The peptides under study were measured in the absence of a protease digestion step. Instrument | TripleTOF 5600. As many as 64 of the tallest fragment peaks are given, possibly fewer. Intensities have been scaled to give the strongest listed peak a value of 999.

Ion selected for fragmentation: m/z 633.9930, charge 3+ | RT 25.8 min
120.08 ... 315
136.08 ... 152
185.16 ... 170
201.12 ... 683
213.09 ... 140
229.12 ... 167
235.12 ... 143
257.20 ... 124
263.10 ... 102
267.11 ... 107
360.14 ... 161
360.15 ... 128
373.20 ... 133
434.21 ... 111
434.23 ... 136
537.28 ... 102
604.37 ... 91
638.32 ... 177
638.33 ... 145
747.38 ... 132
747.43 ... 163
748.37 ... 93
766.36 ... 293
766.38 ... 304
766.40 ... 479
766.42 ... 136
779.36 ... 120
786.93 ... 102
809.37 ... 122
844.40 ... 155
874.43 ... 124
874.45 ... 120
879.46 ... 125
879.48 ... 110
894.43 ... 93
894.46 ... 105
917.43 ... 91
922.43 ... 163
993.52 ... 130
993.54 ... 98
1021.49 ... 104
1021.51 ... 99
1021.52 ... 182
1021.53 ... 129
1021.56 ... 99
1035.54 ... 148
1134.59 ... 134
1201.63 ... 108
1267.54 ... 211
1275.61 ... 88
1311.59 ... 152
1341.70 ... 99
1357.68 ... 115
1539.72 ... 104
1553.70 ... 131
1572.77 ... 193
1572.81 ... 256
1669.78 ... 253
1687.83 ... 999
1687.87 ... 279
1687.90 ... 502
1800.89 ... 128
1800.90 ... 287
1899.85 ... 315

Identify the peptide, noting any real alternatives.
#1 VIDGRFEGFIQTRGGTF - 99%

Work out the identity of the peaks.
y5 (537.28), y6 (638.33), y7 (766.38), y8 (879.46), y14 (1572.81), y15 (1687.83), y15^2+ (844.40), y16 (1800.90), b8 (874.45), b9 (1021.51), b10 (1134.59), y7-H2O (748.37), y15-H2O (1669.78), a2 (185.16), imm F (120.08)